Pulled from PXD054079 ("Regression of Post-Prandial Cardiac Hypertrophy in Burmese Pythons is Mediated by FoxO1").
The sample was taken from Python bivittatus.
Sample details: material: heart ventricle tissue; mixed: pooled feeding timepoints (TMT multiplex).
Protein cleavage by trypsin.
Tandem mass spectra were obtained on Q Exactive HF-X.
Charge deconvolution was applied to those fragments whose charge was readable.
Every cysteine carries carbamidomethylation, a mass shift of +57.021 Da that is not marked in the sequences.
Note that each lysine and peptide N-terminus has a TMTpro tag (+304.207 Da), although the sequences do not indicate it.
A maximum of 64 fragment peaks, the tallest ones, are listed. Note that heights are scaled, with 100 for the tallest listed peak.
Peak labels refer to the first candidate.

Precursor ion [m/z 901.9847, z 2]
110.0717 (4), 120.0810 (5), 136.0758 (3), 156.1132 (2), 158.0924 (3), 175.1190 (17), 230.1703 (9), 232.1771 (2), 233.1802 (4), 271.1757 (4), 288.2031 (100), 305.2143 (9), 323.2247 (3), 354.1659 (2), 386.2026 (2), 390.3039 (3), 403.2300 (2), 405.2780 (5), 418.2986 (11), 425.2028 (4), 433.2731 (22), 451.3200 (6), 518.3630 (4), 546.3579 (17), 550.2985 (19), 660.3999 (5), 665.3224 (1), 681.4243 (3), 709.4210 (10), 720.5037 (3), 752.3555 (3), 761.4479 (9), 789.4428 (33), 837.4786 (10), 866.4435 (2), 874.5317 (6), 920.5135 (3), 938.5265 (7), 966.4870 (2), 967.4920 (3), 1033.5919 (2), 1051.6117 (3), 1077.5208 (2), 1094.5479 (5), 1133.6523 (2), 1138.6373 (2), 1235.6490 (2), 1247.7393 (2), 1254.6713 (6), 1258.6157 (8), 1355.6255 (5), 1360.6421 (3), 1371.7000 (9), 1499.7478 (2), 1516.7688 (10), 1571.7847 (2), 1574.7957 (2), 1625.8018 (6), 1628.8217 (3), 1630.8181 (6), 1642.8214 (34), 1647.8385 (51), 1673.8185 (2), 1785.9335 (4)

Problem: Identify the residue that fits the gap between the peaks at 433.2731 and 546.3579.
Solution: The difference is 113.0848, which corresponds to leucine or isoleucine (L/I), residue mass 113.0841.

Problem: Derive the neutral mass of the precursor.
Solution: (m/z − 1.00728) × 2 = 1801.955 Da.

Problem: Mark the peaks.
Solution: 175.1190 is y1, 288.2031 is y2, 403.2300 is y3, 550.2985 is y4, 665.3224 is y5, 752.3555 is y6, 966.4870 is y8, 1094.5479 is y9, 433.2731 is b1, 546.3579 is b2, 709.4210 is b3, 837.4786 is b4, 938.5265 is b5, 1051.6117 is b6, 1138.6373 is b7, 158.0924 is y1-NH3, 271.1757 is y2-NH3, 386.2026 is y3-NH3, 1077.5208 is y9-NH3, 920.5135 is b5-H2O, 1033.5919 is b6-H2O, 1235.6490 is b8-H2O, 405.2780 is a1, 518.3630 is a2, 681.4243 is a3, 120.0810 is imm F, 136.0758 is imm Y, 305.2143 is whole tag

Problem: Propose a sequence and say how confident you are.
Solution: QLYQTLSDFDIR
P(correct): 0.99

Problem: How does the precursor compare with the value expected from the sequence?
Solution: theoretical_mz=901.9840; error=+0.7 ppm.

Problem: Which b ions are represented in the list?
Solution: b1, b2, b3, b4, b5, b6 and b7.

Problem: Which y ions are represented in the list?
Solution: y1, y2, y3, y4, y5, y6, y8 and y9.

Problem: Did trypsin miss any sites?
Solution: It has none.